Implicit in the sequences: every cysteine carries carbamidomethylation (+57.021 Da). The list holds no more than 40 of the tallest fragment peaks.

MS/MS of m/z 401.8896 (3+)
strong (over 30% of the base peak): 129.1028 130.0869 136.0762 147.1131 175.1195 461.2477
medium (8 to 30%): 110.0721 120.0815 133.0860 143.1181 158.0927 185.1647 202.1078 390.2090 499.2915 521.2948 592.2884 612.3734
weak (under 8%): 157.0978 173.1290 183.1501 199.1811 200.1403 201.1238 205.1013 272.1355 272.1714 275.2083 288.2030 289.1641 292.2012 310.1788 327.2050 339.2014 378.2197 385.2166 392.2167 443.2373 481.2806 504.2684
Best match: GDVKVIMATNR
Estimated confidence: favoured, 65%
Other possibilities: [Carbamyl]-N[Deamidated]IKVIMATNR [outside chance, 10%]; [Carbamyl]-N[Deamidated]IKVLMATNR [outside chance, 10%]
Observed mass: 1202.647 Da
Fragment matches (best match):
175.1195	y1
289.1641	y2
390.2090	y3
461.2477	y4
592.2884	y5
499.2915	b5
612.3734	b6
158.0927	y1-NH3
272.1355	y2-NH3
443.2373	y4-H2O
481.2806	b5-H2O

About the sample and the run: The sample was taken from Homo sapiens. Proteins were subjected to digestion with trypsin. Fragmentation was carried out by HCD.